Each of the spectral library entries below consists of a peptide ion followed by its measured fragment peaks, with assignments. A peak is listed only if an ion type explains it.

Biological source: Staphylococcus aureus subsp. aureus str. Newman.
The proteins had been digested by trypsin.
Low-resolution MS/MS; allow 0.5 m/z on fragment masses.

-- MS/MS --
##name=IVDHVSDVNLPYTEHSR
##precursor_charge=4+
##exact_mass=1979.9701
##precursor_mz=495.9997
mass,Int.,Ion
445.32,100.0,y7++
590.49,53.5,y15+++
558.77,35.1,y9++
623.48,30.2,y16+++ or a6
574.39,19.3,b15+++
766.49,14.0,b7
979.58,11.3,b9
629.37,11.1,y5
546.84,10.9,b10++
889.51,8.6,y7
709.53,7.0,y12++
865.59,5.3,b8
980.63,4.2,b9 isotope
767.51,4.0,b7 isotope
200.13,3.5,y3++
866.61,2.9,b8 isotope
213.16,2.6,b2
890.59,2.6,y7 isotope
185.22,2.5,a2
Posterior probability: 0.99